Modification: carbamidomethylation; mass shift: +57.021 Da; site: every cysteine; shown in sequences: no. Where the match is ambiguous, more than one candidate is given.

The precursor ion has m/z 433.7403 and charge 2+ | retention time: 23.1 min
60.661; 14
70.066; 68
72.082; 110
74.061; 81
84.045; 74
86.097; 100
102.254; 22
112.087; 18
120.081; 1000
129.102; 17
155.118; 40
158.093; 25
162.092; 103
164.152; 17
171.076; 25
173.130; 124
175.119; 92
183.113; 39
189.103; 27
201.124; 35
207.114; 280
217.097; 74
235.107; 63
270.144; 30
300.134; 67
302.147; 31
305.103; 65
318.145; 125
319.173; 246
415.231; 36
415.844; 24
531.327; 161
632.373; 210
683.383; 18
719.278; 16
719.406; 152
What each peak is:
72.082	Imm-V
74.061	Imm-T
86.097	Imm-L/I
112.087	Imm-R-NH3
120.081	Imm-F
158.093	y1-NH3+
173.130	internal TV-CO
175.119	y1+
183.113	internal TV-H2O
201.124	internal TV
207.114	a2+
217.097	b2-H2O+
235.107	b2+
302.147	y3-NH3+
318.145	b3-H2O+
319.173	y3+
415.231	y4-NH3+
531.327	y5+
632.373	y6+
719.406	y7+
ID: FSTVLGSR
Probability: 99%
Molecular formula: C38H63N11O12; Monoisotopic mass: 865.4658 Da; Error: +0.3 ppm; Matched intensity: 83%; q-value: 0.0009; Protein: Catalase (SMACR_04557, A0A8S8ZIV8); Position in protein: 159-166; Taxon: Sordaria macrospora; Observed mass: 865.466 Da

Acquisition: The sample material stems from Sordaria macrospora. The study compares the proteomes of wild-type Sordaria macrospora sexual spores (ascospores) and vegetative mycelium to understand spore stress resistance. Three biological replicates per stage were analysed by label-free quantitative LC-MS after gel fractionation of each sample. Sample conditions: genotype: wild type; medium: SWG medium. Cleavage enzyme: trypsin. Tandem mass spectra were obtained on Q Exactive HF by means of HCD fragmentation.